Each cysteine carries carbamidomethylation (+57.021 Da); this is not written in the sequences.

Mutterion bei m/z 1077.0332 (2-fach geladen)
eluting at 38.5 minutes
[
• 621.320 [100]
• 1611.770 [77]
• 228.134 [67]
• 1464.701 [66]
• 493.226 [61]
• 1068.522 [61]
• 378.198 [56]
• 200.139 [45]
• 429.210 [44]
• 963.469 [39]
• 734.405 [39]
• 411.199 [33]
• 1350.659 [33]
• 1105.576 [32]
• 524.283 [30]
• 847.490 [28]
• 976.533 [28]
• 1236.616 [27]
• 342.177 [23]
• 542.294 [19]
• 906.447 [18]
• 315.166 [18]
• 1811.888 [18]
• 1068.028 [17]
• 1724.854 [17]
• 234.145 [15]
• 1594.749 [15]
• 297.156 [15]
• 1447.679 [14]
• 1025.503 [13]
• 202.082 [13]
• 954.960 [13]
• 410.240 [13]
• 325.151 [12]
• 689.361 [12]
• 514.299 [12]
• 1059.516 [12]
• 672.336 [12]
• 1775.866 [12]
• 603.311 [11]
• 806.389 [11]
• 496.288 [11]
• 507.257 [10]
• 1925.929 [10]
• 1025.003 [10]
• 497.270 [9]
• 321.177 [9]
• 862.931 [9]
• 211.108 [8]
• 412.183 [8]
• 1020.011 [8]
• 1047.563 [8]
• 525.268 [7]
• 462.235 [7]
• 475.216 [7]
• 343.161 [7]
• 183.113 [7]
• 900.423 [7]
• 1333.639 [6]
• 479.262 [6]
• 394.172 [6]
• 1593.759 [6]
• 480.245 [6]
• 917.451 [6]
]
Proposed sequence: NLNSLFNNMEELIKDGSSK (prob. 99%)
Molecular formula: C91H149N25O33S; Share of listed intensity explained: 91%; Bonds covered: 17 of 18; Source protein: Kinesin-like protein KIF11 (KIF11, P52732); Residues: 537-555; Neutral mass: 2152.052 Da; Order not shown by the fragments: S18-K19
Labelled peaks:
200.139,a2
202.082,internal NS
211.108,b2-NH3
228.134,b2
234.145,y2
297.156,internal LNS-H2O
315.166,internal LNS
321.177,y3
325.151,b3-NH3
342.177,b3
378.198,y4
411.199,b4-H2O
412.183,b4-NH3
429.210,b4
462.235,internal NSLF
475.216,y5-H2O
493.226,y5
514.299,a5
524.283,b5-H2O
525.268,b5-NH3
542.294,b5
603.311,y6-H2O
621.320,y6
672.336,b6-NH3
689.361,b6
734.405,y7
806.389,y14 2+
847.490,y8
862.931,y15 2+
900.423,b8-NH3
906.447,y16 2+
917.451,b8
954.960,y17-NH3 2+
963.469,y17 2+
976.533,y9
1020.011,y18 2+
1068.028,precursor-H2O 2+
1068.522,precursor-NH3 2+
1105.576,y10
1236.616,y11
1333.639,y12-NH3
1350.659,y12
1447.679,y13-NH3
1464.701,y13
1593.759,y14-H2O
1594.749,y14-NH3
1611.770,y14
1724.854,y15
1775.866,b15
1811.888,y16
1925.929,y17

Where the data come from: Derived from Homo sapiens. Sample details: strain: HEK293T; material: cells; treatment: control immunoprecipitation. Protease used: trypsin. Ions fragmented via HCD.